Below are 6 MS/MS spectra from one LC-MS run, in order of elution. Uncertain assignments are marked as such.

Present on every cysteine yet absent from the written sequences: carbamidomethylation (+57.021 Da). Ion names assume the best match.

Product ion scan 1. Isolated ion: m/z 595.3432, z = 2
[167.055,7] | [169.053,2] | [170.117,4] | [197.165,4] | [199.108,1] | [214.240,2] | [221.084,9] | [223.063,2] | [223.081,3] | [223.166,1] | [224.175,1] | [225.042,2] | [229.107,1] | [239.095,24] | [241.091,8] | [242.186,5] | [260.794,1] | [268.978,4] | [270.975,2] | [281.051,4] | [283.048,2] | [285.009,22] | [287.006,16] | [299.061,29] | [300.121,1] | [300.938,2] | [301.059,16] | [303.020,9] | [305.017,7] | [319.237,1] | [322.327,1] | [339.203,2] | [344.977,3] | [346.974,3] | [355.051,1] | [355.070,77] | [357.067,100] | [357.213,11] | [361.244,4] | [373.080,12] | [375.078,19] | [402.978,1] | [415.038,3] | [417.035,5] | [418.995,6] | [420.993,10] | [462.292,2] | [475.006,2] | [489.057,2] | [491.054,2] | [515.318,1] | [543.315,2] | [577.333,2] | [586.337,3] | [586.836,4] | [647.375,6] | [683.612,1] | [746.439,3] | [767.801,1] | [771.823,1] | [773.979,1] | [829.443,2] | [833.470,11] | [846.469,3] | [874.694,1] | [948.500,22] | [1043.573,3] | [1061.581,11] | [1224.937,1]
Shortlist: no reliable match

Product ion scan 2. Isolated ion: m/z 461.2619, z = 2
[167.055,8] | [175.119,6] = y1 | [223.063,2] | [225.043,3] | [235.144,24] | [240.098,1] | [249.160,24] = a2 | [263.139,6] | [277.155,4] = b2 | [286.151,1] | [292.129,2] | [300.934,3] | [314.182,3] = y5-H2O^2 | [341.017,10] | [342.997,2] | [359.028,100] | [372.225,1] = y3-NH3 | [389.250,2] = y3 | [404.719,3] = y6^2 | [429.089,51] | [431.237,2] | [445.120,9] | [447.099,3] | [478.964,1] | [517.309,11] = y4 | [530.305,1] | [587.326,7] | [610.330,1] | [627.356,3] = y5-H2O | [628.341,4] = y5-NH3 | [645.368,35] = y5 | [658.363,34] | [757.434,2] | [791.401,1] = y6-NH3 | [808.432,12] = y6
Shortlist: {"LYQQTLR": "95%"}
Elemental formula: C41H68N12O12

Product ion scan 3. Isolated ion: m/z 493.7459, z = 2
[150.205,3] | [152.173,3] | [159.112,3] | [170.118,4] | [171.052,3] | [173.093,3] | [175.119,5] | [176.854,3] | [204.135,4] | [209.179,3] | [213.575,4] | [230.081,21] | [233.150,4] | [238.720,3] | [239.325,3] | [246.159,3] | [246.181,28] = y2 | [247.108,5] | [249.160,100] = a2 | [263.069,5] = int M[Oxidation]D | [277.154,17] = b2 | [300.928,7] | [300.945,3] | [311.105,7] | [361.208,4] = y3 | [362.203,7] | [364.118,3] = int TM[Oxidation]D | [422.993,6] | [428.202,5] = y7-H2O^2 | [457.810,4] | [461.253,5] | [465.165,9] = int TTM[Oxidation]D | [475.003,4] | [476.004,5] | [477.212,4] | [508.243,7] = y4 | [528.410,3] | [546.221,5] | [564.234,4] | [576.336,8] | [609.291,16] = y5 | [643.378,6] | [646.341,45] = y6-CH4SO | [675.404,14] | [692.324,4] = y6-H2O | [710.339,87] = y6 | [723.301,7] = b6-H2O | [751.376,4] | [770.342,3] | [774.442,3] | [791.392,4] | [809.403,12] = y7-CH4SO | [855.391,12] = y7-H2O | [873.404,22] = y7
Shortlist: {"LYTTM[Oxidation]DVK": "95%"}
Elemental formula: C43H71N9O15S

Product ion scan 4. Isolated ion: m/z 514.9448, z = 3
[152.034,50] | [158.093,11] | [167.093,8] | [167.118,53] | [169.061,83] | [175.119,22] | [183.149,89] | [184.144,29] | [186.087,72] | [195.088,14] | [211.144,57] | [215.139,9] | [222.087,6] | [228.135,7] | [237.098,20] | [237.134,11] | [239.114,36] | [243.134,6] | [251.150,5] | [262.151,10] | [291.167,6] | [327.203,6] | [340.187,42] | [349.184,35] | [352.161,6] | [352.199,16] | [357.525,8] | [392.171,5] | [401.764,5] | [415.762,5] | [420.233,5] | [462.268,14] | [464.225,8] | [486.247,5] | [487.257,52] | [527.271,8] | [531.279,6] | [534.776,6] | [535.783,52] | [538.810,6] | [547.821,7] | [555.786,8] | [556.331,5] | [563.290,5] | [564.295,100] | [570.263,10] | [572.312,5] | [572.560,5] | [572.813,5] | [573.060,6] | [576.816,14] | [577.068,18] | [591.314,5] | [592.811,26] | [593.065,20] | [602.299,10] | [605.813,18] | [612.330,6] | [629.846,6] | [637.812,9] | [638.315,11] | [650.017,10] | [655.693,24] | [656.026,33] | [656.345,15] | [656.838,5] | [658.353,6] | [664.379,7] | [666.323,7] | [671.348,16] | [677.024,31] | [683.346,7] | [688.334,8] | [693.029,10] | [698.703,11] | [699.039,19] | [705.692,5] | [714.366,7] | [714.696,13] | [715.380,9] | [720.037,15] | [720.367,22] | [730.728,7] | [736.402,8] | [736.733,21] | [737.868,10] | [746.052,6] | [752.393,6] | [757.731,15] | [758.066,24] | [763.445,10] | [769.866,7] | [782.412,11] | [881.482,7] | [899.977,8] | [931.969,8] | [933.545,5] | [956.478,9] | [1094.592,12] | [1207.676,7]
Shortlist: no reliable match

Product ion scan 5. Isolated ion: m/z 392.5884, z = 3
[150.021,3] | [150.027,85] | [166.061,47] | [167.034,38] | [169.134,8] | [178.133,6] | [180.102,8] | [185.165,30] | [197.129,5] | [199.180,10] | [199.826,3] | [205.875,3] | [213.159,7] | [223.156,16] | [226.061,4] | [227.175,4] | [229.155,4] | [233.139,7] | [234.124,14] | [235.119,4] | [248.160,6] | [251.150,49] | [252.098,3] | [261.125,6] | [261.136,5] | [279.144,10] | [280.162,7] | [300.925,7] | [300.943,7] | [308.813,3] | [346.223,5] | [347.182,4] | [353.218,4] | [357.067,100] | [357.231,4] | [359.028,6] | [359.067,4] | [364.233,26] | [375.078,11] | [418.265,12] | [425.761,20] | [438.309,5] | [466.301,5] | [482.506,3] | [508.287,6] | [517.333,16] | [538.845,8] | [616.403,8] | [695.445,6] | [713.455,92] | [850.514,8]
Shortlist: unidentified

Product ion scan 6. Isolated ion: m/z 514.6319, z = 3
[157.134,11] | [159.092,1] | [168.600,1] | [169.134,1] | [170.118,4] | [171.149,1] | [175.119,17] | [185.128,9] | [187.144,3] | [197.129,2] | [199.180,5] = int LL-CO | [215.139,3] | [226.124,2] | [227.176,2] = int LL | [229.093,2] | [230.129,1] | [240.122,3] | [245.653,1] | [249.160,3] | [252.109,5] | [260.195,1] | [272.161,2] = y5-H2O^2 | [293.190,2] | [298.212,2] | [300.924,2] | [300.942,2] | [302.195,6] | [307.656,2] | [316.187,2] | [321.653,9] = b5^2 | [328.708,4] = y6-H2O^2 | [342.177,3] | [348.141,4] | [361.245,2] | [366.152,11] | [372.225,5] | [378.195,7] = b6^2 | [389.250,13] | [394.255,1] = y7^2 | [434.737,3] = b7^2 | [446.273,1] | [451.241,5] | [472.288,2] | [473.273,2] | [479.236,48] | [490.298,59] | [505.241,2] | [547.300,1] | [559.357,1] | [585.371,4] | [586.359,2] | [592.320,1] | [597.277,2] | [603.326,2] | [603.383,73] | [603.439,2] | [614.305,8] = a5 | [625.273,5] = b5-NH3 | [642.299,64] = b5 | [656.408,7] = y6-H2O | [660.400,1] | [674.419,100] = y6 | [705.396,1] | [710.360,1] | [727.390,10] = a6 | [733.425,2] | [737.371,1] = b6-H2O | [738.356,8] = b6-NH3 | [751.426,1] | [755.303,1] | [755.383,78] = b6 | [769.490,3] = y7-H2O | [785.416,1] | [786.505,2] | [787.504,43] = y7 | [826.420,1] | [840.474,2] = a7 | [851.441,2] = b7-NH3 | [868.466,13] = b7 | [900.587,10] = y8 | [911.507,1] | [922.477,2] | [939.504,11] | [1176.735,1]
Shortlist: {"[Acetyl]-M[Oxidation]RPAQLLLNTAKK": "55%"}

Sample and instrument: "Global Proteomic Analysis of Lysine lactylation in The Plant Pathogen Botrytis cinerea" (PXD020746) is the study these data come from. The sample: organism: Botrytis cinerea; strain: B05.10; material: mycelium; genotype: wild type; medium: YEPD; extract: anti-lactyllysine enriched tryptic peptides. The digestion used trypsin. Instrument = Q Exactive HF; fragmentation = HCD.